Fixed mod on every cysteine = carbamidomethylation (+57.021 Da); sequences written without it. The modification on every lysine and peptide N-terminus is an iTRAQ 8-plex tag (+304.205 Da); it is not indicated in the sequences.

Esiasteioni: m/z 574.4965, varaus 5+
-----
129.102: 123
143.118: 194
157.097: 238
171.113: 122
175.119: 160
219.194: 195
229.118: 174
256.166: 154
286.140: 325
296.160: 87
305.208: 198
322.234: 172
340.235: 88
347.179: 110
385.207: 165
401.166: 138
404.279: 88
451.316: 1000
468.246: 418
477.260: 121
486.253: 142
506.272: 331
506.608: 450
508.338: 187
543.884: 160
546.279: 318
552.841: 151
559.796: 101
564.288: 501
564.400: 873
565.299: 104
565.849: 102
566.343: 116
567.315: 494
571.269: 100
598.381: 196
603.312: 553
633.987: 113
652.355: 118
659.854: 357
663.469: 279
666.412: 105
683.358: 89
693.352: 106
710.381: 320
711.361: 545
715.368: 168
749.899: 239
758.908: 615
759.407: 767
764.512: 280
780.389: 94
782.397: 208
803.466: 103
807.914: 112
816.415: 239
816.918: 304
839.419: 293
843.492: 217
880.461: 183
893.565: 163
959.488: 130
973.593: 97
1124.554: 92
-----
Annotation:
ion	m/z
y(1)	451.316
y(3)	666.412
y(4)	803.466
y(6)^2	559.796
y(7)^2	603.312
y(8)^2	659.854
y(9)^2	710.381
y(10)^2	758.908
y(10)^3	506.272
y(11)^2	816.415
b(2)	477.260
b(3)	564.288
b(4)	711.361
b(5)	782.397
b(6)	839.419
b(9)	1124.554
y(10)-H2O^2	749.899
y(11)-NH3^2	807.914
b(3)-H2O	546.279
b(4)-H2O	693.352
int GL-CO	143.118
int GL	171.113
int LD	229.118
int GLD	286.140
int DGLD	401.166
y(10)^3 13C	506.608
y(10)^2 13C	759.407
y(11)^2 13C	816.918
Peptide: DGSFAGLDGLDPTLSWEHSQK, 99%
Modified residues: only the fixed ones | Chemical formula: C113[13C]14H194N32[15N]2O41 | Theoretical neutral mass: 2867.4551 Da | Precursor mass error: -3.1 ppm | Matched intensity: 56% | Backbone bonds with an ion: 15 of 20 | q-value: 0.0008 | Measured neutral mass: 2867.446 Da

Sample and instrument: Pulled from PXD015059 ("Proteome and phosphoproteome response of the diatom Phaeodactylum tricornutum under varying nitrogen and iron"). Sampled organism(s): Phaeodactylum tricornutum. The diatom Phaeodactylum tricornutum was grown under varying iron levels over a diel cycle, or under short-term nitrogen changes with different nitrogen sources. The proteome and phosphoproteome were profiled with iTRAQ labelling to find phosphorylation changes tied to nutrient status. Recorded for this sample: material: cells. Proteolytic enzyme: trypsin. Instrument = LTQ Orbitrap Velos.